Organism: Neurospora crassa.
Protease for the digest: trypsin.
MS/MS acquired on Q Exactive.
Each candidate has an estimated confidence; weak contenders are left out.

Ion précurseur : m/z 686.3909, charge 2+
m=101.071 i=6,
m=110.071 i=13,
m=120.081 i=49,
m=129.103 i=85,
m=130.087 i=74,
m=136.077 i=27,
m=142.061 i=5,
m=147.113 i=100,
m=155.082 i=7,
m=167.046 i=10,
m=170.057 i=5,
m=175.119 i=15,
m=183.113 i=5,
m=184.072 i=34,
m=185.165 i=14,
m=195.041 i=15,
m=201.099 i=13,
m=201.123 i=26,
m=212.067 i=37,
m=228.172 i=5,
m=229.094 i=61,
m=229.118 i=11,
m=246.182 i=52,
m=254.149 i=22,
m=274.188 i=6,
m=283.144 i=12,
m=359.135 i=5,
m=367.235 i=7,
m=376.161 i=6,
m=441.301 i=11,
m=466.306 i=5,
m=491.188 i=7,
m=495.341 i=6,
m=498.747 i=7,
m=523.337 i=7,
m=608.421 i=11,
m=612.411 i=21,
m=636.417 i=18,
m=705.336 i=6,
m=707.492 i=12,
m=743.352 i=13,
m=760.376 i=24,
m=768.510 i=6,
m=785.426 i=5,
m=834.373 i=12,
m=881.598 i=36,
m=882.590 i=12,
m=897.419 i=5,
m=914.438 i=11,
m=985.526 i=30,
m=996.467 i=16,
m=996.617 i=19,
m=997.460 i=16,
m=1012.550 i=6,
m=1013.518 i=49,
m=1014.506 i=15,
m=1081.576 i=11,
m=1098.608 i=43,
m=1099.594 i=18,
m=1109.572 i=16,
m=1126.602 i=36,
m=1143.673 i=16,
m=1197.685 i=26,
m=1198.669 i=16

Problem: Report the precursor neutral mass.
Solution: A neutral mass of 1370.767 Da follows from (m/z − 1.00728) × 2.

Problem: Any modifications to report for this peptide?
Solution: No.

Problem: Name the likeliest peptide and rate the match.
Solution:
* NNFDLRPGVIVK [99%]

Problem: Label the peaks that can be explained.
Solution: y1 (147.113), y2 (246.182), y6 (612.411), y7 (768.510), y8 (881.598), y8^2 (441.301), y9 (996.617), b2 (229.094), b3 (376.161), b4 (491.188), b6 (760.376), b8 (914.438), b9 (1013.518), b10 (1126.602), y1-18 (129.103), y1-17 (130.087), y2-18 (228.172), b2-17 (212.067), b3-17 (359.135), b6-17 (743.352), b8-17 (897.419), b9-17^2 (498.747), b10-17 (1109.572), a2 (201.099), a9 (985.526), a10 (1098.608), int(PG) (155.082), int(DL-28) (201.123), int(DL) (229.118), int(PGV) (254.149), int(PGVI) (367.235), int(PGVIV) (466.306), imm. F (120.081)

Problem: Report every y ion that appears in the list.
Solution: y1, y2, y6, y7, y8 and y9.

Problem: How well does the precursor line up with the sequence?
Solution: Calc. m/z 686.3908, error +0.2 ppm.